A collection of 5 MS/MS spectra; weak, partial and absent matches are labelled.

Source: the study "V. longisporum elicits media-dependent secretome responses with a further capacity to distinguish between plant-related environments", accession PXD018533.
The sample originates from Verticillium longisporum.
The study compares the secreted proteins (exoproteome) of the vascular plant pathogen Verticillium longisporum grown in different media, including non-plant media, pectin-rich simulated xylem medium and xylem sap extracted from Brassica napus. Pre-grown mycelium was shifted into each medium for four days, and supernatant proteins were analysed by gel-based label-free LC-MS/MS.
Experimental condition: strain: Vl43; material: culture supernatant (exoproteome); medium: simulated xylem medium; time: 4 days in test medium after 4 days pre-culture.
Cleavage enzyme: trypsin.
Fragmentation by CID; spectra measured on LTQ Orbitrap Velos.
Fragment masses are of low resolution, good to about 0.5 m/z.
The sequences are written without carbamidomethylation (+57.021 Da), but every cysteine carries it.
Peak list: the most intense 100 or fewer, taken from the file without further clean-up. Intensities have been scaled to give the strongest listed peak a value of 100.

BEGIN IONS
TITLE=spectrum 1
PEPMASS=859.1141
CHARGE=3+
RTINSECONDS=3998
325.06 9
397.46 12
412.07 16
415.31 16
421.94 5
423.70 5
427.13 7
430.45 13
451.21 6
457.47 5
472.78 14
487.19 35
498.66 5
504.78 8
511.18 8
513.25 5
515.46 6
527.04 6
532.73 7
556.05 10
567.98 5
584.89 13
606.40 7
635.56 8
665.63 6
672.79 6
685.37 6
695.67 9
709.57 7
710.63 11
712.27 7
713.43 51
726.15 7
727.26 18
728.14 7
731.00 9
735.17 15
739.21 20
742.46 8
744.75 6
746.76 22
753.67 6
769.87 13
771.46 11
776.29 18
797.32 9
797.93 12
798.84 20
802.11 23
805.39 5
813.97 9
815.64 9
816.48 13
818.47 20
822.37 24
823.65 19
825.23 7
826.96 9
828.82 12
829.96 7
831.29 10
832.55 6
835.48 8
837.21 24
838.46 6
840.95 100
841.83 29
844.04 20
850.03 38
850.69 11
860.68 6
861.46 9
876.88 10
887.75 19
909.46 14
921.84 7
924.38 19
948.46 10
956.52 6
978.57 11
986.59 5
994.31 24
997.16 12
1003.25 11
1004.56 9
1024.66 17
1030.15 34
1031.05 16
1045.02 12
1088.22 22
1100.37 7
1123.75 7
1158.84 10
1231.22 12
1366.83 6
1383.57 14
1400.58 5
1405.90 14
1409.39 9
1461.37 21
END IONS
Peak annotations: -
Match: no peptide assigned

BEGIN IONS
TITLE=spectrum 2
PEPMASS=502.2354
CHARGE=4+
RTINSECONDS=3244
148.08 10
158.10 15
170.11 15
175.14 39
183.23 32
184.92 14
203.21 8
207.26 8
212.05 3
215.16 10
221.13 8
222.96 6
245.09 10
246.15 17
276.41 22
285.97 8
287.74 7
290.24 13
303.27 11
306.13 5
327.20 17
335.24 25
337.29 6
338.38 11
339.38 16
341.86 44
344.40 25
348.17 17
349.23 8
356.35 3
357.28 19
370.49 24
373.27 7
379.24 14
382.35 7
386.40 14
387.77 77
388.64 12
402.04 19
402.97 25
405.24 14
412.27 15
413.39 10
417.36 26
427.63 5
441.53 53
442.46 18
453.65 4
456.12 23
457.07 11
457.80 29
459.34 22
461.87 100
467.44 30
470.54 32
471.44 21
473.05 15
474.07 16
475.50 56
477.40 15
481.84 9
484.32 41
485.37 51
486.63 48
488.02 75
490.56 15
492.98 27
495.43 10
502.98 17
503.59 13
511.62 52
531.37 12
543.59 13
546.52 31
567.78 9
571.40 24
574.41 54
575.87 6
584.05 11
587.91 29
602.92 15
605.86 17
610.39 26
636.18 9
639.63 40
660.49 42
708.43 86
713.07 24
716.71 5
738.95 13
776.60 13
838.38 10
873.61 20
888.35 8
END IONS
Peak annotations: -
Match: no peptide assigned

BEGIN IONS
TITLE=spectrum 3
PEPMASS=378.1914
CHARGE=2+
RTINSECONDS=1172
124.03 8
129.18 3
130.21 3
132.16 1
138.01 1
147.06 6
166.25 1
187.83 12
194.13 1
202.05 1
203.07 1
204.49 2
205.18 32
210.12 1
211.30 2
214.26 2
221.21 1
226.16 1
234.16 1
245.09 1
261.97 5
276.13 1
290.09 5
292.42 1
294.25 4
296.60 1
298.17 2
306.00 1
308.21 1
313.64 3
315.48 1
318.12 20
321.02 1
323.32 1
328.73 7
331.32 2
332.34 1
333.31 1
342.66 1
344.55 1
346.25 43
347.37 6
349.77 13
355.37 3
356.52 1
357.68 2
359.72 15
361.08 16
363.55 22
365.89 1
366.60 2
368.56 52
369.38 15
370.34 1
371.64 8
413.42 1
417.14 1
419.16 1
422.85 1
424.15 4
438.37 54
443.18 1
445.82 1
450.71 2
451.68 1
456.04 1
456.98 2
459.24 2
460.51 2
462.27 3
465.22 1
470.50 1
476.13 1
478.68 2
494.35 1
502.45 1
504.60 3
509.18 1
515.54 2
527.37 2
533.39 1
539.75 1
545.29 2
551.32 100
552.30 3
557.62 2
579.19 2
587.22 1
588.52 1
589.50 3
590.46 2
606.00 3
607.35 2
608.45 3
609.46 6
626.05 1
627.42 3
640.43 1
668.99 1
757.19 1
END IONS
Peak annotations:
| m/z | ion |
|---|---|
| 129.18 | y1-18 |
| 147.06 | y1 |
| 205.18 | b2 |
| 290.09 | a3 |
| 294.25 | y2 |
| 318.12 | b3 |
| 349.77 | y6(2+) |
| 438.37 | y4 |
| 462.27 | b5 |
| 551.32 | y5 |
| 552.30 | y5 13C |
| 609.46 | b6 |
Match: GM(ox)IGSFK [leaning, 65%]

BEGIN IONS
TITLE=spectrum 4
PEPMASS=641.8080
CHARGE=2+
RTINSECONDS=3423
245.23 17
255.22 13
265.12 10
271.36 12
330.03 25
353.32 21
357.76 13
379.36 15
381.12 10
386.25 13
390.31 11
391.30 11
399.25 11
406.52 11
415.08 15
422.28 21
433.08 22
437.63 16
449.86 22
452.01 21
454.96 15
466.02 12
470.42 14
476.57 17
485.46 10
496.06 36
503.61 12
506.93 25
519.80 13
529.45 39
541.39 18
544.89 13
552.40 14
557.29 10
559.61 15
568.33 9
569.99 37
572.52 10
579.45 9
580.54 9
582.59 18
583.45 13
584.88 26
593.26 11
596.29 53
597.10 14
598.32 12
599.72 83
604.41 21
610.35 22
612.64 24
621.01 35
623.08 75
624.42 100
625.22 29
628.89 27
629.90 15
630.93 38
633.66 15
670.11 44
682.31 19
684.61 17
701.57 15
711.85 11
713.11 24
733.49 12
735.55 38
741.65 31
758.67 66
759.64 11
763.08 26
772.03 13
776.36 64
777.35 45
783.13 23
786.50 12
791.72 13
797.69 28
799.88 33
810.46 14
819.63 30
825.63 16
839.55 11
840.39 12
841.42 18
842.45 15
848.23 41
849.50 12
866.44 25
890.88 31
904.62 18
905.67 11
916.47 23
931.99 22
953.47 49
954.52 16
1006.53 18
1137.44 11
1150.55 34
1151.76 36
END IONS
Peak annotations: -
Match: none found

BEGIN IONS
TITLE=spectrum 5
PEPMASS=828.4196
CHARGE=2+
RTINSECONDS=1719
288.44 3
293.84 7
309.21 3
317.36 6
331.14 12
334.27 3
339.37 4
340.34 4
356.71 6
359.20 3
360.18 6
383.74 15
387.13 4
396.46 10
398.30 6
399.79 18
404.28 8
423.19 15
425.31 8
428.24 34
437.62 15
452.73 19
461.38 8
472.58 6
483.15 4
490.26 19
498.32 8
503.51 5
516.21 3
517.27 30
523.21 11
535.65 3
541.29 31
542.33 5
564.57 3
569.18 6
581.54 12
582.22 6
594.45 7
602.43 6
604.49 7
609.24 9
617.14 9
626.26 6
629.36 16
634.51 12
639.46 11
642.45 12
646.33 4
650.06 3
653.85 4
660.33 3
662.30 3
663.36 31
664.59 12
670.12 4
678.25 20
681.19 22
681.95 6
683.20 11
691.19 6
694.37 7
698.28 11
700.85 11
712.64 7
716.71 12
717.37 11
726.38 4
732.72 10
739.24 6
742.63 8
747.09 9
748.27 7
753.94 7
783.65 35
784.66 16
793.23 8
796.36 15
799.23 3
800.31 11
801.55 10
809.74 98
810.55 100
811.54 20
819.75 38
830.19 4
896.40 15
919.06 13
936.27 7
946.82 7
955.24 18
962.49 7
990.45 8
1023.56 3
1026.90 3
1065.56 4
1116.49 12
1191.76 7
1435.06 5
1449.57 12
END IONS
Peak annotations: -
Match: no peptide assigned